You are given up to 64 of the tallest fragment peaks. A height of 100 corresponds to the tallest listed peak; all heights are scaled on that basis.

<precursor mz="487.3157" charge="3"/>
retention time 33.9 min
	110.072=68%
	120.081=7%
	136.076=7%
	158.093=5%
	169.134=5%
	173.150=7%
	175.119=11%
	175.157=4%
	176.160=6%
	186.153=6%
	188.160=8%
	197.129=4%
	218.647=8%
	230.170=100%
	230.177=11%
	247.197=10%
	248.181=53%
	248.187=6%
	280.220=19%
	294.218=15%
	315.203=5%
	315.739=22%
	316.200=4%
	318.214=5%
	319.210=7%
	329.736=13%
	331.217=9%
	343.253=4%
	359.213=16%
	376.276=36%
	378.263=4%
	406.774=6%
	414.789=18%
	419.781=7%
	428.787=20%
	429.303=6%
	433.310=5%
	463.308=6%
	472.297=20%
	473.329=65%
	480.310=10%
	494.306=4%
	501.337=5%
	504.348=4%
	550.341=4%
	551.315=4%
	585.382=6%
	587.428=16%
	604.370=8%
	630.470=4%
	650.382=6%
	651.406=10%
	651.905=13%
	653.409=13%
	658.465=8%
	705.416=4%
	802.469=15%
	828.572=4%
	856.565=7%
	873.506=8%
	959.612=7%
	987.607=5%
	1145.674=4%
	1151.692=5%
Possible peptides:
1. [+229.1629]-K[+229.1629]APTMPK[+229.1629] (0.99)
Modifications: a TMT 6/10/11-plex tag on the N-terminus, a TMT 6/10/11-plex tag on K1 and a TMT 6/10/11-plex tag on K7; Chemical formula: C58[13C]12H121N12[15N]3O15S; Calculated mass: 1458.9201 Da; Cleavages seen: 6 of 6; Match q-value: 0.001; Species: Homo sapiens
Ion assignments:
	110.072=68% = none
	120.081=7% = none
	136.076=7% = none
	158.093=5% = none
	169.134=5% = none
	173.150=7% = none
	175.119=11% = none
	175.157=4% = none
	176.160=6% = none
	186.153=6% = none
	188.160=8% = none
	197.129=4% = none
	218.647=8% = none
	230.170=100% = tag ion
	230.177=11% = none
	247.197=10% = none
	248.181=53% = none
	248.187=6% = none
	280.220=19% = none
	294.218=15% = b1++
	315.203=5% = none
	315.739=22% = none
	316.200=4% = none
	318.214=5% = none
	319.210=7% = none
	329.736=13% = b2++
	331.217=9% = none
	343.253=4% = none
	359.213=16% = none
	376.276=36% = y1
	378.263=4% = b3++
	406.774=6% = none
	414.789=18% = none
	419.781=7% = b4-H2O++
	428.787=20% = b4++
	429.303=6% = none
	433.310=5% = none
	463.308=6% = none
	472.297=20% = none
	473.329=65% = y2
	480.310=10% = none
	494.306=4% = b5++
	501.337=5% = none
	504.348=4% = none
	550.341=4% = none
	551.315=4% = none
	585.382=6% = none
	587.428=16% = b1
	604.370=8% = y3
	630.470=4% = a2
	650.382=6% = none
	651.406=10% = none
	651.905=13% = none
	653.409=13% = none
	658.465=8% = b2
	705.416=4% = y4
	802.469=15% = y5
	828.572=4% = a4
	856.565=7% = b4
	873.506=8% = y6
	959.612=7% = a5
	987.607=5% = b5
	1145.674=4% = none
	1151.692=5% = none

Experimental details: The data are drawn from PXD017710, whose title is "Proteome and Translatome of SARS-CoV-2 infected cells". Derived from Homo sapiens. Digested with trypsin. Acquisition details: instrument Q Exactive HF, fragmentation HCD.